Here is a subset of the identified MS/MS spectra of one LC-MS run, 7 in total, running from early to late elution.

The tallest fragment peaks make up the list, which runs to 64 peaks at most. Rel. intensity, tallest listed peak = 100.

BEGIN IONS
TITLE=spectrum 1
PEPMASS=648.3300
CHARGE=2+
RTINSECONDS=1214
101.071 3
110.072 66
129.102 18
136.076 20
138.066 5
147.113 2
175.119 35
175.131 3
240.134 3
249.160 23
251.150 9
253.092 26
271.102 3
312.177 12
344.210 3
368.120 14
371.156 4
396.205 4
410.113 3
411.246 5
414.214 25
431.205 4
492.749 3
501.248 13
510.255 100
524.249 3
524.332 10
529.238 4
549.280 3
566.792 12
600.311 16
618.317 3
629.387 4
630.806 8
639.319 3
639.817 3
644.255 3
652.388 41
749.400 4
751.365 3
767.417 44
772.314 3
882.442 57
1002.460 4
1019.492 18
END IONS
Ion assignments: 510.255 = y8++, 110.072 = immonium H, 882.442 = y7, 767.417 = y6, 652.388 = y5, 175.119 = y1, 253.092 = HD internal, 414.214 = b3, 249.160 = a2, 136.076 = immonium Y, 1019.492 = y8, 368.120 = HDN(+0.98) internal, 501.248 = y8-H2O++, 312.177 = y2, 566.792 = y9++, 524.332 = y4, 251.150 = LH internal, 411.246 = y3, 529.238 = b4, 396.205 = b3-H2O, 1002.460 = y8-NH3, 644.255 = b5, 772.314 = b6, 639.817 = parent-NH3++, 639.319 = parent-H2O++, 101.071 = immonium Q, 492.749 = b8++
First choice: YLHDN(+0.98)QIVHR
ID confidence: fairly high, 95%
Also possible: none found
Organism: Homo sapiens

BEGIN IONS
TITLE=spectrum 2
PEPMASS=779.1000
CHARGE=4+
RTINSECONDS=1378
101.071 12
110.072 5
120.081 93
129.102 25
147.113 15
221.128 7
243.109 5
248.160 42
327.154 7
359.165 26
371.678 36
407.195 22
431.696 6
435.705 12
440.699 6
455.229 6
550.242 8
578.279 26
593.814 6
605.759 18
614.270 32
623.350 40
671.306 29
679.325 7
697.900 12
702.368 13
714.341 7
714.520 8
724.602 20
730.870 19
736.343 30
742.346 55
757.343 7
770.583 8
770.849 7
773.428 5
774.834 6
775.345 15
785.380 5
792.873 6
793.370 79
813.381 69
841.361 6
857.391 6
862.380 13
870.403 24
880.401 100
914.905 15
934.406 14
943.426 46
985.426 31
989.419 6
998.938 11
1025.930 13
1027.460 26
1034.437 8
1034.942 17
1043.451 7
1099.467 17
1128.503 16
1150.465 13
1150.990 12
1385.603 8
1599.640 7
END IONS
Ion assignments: 880.401 = y9, 120.081 = immonium F, 793.370 = y8, 813.381 = b8, 742.346 = b7, 943.426 = y18++, 248.160 = y2, 371.678 = b7++, 614.270 = b12++, 985.426 = b10, 736.343 = y7, 671.306 = b6, 578.279 = y5, 1027.460 = y10, 359.165 = b3, 129.102 = y1-H2O, 870.403 = b9, 407.195 = b8++, 605.759 = b12-NH3++, 1099.467 = b11, 1034.942 = b20-NH3++, 1128.503 = y11, 147.113 = y1, 914.905 = y17++, 775.345 = y8-H2O, 934.406 = y18-H2O++, 862.380 = y9-H2O, 435.705 = b9++, 101.071 = immonium Q, 998.938 = y19-NH3++, 1385.603 = y13, 550.242 = b11++, 1034.437 = b20-H2O++, 327.154 = b6-H2O++, 679.325 = y6, 1599.640 = b16, 757.343 = y14++, 1043.451 = b20++, 792.873 = y15++, 857.391 = y16++, 440.699 = y9++, 989.419 = b29+++, 431.696 = y9-H2O++, 243.109 = NQ internal
First choice: DSRPSQAAGDNQGDEAKEQTFSGGTSQDTK with an M+1 precursor
ID confidence: fairly high, 90%
Also possible: none found
Organism: Homo sapiens

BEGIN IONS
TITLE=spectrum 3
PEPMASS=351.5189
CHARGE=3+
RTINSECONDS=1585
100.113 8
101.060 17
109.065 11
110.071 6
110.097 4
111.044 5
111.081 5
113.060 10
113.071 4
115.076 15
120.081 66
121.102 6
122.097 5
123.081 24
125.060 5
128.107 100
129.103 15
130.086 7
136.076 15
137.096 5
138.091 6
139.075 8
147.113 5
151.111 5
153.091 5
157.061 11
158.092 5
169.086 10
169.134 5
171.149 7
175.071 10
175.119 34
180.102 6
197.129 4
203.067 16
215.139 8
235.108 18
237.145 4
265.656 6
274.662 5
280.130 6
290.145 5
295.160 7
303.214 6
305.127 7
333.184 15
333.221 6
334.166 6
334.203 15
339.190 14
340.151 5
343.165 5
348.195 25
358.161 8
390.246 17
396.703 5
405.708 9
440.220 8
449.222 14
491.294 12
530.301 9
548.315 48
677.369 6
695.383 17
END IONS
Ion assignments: 128.107 = a1, 120.081 = immonium F, 548.315 = y5, 175.119 = y1, 348.195 = y6++, 390.246 = y3, 695.383 = y6, 203.067 = SD internal, 449.222 = y8++, 339.190 = y6-H2O++, 491.294 = y4, 175.071 = SD-CO internal, 405.708 = y7++, 530.301 = y5-H2O, 358.161 = b3, 440.220 = y8-H2O++, 215.139 = a2, 303.214 = y2, 265.656 = y5-H2O++, 677.369 = y6-H2O, 396.703 = y7-H2O++, 340.151 = b3-H2O, 158.092 = y1-NH3, 274.662 = y5++, 237.145 = y4-H2O++
First choice: (+42.01)-ISDFGTSKR
ID confidence: high, 99%
Also possible: none found

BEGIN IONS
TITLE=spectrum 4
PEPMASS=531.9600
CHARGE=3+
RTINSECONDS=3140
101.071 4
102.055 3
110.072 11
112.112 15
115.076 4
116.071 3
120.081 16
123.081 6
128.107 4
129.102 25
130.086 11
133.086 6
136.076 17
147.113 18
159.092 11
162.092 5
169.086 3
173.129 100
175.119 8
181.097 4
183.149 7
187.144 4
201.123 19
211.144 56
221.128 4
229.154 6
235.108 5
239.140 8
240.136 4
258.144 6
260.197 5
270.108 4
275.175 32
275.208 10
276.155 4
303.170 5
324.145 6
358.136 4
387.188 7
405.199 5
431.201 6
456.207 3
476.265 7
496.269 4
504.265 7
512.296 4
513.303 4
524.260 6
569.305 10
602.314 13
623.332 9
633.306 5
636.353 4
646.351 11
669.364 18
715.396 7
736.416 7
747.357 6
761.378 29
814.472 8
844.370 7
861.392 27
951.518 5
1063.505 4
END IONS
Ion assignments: 129.102 = y1-H2O, 147.113 = y1, 669.364 = y11++, 602.314 = y5, 159.092 = immonium W, 130.086 = y1-NH3, 110.072 = immonium H, 569.305 = y9++, 275.208 = y2, 814.472 = y7, 239.140 = b2-H2O, 476.265 = y8++, 715.396 = y6, 229.154 = a2, 524.260 = SIWH internal, 951.518 = y8, 116.071 = a1, 456.207 = PDDK internal
First choice: (+42.01)-TISIWHVLPDDKK
ID confidence: high, 99%
Also possible: none found
Organism: Homo sapiens

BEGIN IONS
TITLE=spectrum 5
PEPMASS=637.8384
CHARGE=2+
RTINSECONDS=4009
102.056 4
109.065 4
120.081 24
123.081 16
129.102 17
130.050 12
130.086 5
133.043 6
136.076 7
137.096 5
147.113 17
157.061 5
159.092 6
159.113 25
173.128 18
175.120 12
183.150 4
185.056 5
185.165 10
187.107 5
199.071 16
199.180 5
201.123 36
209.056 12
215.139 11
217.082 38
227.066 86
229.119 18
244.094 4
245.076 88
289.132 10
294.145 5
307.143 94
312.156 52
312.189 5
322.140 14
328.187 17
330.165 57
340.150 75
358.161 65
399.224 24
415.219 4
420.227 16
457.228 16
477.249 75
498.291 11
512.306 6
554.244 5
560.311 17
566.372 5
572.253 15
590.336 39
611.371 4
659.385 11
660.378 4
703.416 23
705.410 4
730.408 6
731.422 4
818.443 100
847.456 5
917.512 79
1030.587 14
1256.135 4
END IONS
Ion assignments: 818.443 = y7, 307.143 = y2, 245.076 = b2, 227.066 = b2-H2O, 917.512 = y8, 477.249 = y4, 340.150 = b3-H2O, 358.161 = b3, 330.165 = a3, 590.336 = y5, 217.082 = a2, 201.123 = SL internal, 399.224 = DIIG internal, 703.416 = y6, 173.128 = SL-CO internal, 229.119 = DI internal, 129.102 = y1-H2O, 328.187 = LVD internal, 147.113 = y1, 420.227 = y3, 457.228 = b4, 572.253 = b5, 1030.587 = y9, 130.050 = a1, 289.132 = y2-H2O, 133.043 = immonium C(cam), 130.086 = y1-NH3, 554.244 = b5-H2O, 415.219 = SLVD internal
First choice: (+42.01)-DSLVDIIGIC(+57.02)K
ID confidence: high, 99%
Also possible: none found
Organism: Homo sapiens

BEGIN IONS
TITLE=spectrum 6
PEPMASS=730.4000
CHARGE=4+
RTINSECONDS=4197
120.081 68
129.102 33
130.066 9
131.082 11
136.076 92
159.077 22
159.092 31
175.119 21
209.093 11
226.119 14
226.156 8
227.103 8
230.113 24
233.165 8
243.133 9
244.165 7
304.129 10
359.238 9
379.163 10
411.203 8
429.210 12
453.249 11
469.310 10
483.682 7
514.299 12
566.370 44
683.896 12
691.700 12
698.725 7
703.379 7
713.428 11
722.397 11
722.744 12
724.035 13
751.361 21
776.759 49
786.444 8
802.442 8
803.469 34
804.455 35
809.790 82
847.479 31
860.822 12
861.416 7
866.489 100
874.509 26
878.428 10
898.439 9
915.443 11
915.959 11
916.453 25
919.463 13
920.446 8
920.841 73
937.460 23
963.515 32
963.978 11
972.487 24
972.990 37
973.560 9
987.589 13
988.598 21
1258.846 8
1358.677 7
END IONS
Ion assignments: 866.489 = y23+++, 136.076 = immonium Y, 809.790 = y21+++, 920.841 = y24+++, 776.759 = y20+++, 847.479 = y22+++, 874.509 = y15-H2O++, 159.077 = b2, 175.119 = y1, 429.210 = SNQV internal, 514.299 = y4, 209.093 = PE-H2O internal, 722.397 = y19+++, 131.082 = a2, 304.129 = b3-H2O, 379.163 = b4, 243.133 = EI internal, 227.103 = PE internal, 802.442 = b22+++, 698.725 = y18+++
First choice: GTYGIVYAGRDLSNQVRIAIKEIPER
ID confidence: fairly high, 90%
Also possible: none found

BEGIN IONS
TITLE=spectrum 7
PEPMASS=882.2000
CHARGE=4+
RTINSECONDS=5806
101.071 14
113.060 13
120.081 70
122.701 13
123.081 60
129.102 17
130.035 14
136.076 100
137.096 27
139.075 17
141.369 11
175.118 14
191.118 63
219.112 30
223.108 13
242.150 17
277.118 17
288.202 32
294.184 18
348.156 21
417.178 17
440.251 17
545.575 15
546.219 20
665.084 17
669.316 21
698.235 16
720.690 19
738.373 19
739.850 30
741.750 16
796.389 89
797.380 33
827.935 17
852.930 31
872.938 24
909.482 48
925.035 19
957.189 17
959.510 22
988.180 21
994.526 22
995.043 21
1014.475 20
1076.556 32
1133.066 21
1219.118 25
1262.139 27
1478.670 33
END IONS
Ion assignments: 136.076 = immonium Y, 796.389 = y14++, 120.081 = immonium F, 191.118 = a2, 909.482 = y16++, 1478.670 = y13, 288.202 = y2, 852.930 = y15++, 219.112 = b2, 739.850 = y13++, 994.526 = y18++, 1133.066 = y20++, 348.156 = b3, 546.219 = b5-H2O, 1014.475 = y8, 738.373 = y6, 417.178 = b4-H2O, 242.150 = LQ internal, 277.118 = FE internal, 175.118 = y1, 101.071 = immonium Q
First choice: AFESEPTLQSGINYAVLLLAAGHQFESSFELR with an M+1 precursor
ID confidence: fairly high, 85%
Also possible: none found
Organism: Homo sapiens

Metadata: The sample material stems from Homo sapiens. Experimental condition: tag: HA. The digestion used trypsin. For these spectra the fragmentation method was HCD.